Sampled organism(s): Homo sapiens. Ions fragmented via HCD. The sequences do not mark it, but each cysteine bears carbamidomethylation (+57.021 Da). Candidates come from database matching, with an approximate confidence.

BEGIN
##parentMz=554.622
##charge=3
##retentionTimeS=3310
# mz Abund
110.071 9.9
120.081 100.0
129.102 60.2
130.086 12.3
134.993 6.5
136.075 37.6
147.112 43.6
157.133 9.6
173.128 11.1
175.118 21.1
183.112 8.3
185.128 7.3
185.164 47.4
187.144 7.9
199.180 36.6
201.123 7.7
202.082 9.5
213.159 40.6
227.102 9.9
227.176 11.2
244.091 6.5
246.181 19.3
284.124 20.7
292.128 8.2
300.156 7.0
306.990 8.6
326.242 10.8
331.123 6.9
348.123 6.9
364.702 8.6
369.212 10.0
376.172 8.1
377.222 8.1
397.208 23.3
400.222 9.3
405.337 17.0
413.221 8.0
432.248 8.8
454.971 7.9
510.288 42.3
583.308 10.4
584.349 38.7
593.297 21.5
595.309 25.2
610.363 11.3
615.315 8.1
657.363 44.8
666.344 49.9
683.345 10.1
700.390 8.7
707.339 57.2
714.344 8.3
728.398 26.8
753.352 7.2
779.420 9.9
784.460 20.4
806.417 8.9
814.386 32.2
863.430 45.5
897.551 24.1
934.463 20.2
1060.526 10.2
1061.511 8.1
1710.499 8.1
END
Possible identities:
  PEGLIFAAGVNSEMVK - 0.99
Modified residues: none; Calculated monoisotopic mass: 1660.8494 Da; Explained intensity: 51%; Bonds covered: 12 of 15; From protein: WD repeat-containing protein 82 (WDR82, Q6UXN9); Residues: 157-172; Residues whose order the peaks leave open: P1-E2, G9-V10, S12-E13
Fragment ions: 120.081 [immonium F] | 129.102 [y1-H2O] | 130.086 [y1-NH3] | 147.112 [y1] | 199.180 [internal LI-CO] | 202.082 [internal NS] | 227.102 [b2] | 227.176 [internal LI] | 246.181 [y2] | 284.124 [b3] | 300.156 [internal EGL] | 331.123 [internal NSE] | 348.123 [internal SEM] | 369.212 [a4] | 377.222 [y3] | 397.208 [b4] | 510.288 [b5] | 593.297 [y5] | 657.363 [b6] | 707.339 [y6] | 728.398 [b7] | 863.430 [y8] | 934.463 [y9]